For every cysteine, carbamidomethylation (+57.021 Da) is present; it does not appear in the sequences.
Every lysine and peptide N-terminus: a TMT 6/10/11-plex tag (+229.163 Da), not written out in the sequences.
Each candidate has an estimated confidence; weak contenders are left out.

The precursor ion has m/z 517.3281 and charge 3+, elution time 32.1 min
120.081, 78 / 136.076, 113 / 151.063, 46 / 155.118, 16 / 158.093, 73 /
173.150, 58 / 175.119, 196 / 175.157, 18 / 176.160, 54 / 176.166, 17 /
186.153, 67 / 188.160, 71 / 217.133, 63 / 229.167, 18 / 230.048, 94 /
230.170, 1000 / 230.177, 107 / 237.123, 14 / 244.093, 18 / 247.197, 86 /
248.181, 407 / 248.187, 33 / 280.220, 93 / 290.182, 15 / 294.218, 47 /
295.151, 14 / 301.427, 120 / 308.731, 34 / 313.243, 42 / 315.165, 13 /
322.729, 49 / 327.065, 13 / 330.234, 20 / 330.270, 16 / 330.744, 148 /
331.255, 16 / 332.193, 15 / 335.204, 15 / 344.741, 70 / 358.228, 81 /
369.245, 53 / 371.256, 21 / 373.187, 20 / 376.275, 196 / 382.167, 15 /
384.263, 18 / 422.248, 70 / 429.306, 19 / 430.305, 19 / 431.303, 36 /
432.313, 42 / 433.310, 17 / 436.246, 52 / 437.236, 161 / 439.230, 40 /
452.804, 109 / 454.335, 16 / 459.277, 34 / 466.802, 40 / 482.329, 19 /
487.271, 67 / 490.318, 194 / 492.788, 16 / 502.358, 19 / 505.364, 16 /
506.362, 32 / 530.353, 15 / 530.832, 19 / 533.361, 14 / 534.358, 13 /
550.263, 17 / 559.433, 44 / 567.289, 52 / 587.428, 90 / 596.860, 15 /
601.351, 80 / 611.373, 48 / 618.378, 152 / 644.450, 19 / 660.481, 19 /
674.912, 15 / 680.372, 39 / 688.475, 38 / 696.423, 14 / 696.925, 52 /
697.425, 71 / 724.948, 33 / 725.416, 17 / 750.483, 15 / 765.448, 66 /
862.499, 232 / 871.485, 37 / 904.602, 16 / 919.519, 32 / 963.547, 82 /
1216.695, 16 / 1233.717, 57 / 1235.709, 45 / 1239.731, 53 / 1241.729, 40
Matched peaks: y(1) +K at 376.275; y(2) +N at 490.318; y(3) +Q at 618.378; y(4) +F at 765.448; y(5) +P at 862.499; y(6) +T at 963.547; b(1) +K at 587.428; b(1)++ at 294.218; b(2) +T at 688.475; b(2)++ at 344.741; b(4)++ +PF at 466.802; b(5)++ +Q at 530.832; y(3)-NH3 at 601.351; b(3)-H2O++ at 384.263; a(1) at 559.433; a(2) at 660.481; int. PFQ at 373.187; imm F at 120.081; intact tag at 230.170
Candidates, best first:
1. KTPFQNK (99%)
Mods: only the fixed ones
Elemental formula: C63[13C]12H123N14[15N]3O17
Error: +1.8 ppm
Intensity explained: 39%
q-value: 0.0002
Source protein: Zinc finger RNA-binding protein (Zfr, O88532)
Protein positions: 311-317
Species: Mus musculus
Observed mass: 1548.962 Da
Residues whose order the peaks leave open: none

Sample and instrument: Species of origin: Mus musculus. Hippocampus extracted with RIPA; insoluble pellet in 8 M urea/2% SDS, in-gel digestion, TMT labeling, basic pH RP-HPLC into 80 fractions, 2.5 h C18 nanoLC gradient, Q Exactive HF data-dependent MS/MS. Recorded for this sample: run type: fraction series; material: hippocampus; time: 12 months of age; extract: RIPA-insoluble fraction (8 M urea, 2% SDS); tmt mix: wild type and N40K transgenic; fraction: 33. The protease here was trypsin. These are HCD spectra acquired on Q Exactive HF.